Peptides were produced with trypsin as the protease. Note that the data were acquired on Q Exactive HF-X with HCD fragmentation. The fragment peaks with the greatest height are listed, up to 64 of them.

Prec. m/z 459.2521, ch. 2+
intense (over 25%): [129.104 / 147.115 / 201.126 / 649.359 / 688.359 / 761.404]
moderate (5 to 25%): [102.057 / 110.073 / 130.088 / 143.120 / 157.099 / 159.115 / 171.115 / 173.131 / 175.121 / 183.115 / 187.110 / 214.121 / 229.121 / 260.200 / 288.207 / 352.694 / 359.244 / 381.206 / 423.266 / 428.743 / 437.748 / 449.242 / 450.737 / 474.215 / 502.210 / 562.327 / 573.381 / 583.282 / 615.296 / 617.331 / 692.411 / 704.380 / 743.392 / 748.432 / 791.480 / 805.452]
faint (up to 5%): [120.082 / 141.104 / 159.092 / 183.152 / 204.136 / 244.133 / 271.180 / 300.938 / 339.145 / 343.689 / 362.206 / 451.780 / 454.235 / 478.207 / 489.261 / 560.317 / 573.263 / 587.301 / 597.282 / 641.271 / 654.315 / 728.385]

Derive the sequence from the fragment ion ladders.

The neutral mass is 916.490 Da for the 2+ precursor at m/z 459.2521.

y ladder, starting at 19.018 for water plus a proton, read from the C-terminus:
y1 147.115: +128.097 = K
y2 260.200: +113.085 = L/I
y3 423.266: +163.066 = Y
y(n) 704.380: +281.114 = a gap, not read here
y(n) 761.404: +57.024 = G
From the end of the y ladder to the whole peptide (MH+): 156.09 = a gap, perhaps R, or G + V

b ions in order from the N-terminus, measured from a proton (1.007):
b(n) 157.099: +156.092 = a gap, perhaps R, or G + V
b(n) 214.121: +57.022 = G

These singly charged ions give only part of the sequence: (156.092 Da)G(281.114 Da)YLK. Any L could be I.

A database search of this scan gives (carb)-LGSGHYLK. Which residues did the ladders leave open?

156.092 Da is (carb)-L, whose residues add up to 156.090.
281.114 Da is SGH, whose residues add up to 281.112.
The peptide's calculated mass is 916.477 Da.

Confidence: 0.85
Marked peaks: 129.104 a1+ | 761.404 y7+ | 147.115 y1+ | 157.099 b1+ | 130.088 y1-NH3+ | 704.380 y6+ | 381.206 y7++ | 352.694 y6++ | 260.200 y2+ | 450.737 parent-NH3++ | 423.266 y3+ | 743.392 y7-H2O+ | 110.073 imm. H | 214.121 b2+ | 339.145 internal GSGH | 343.689 y6-H2O++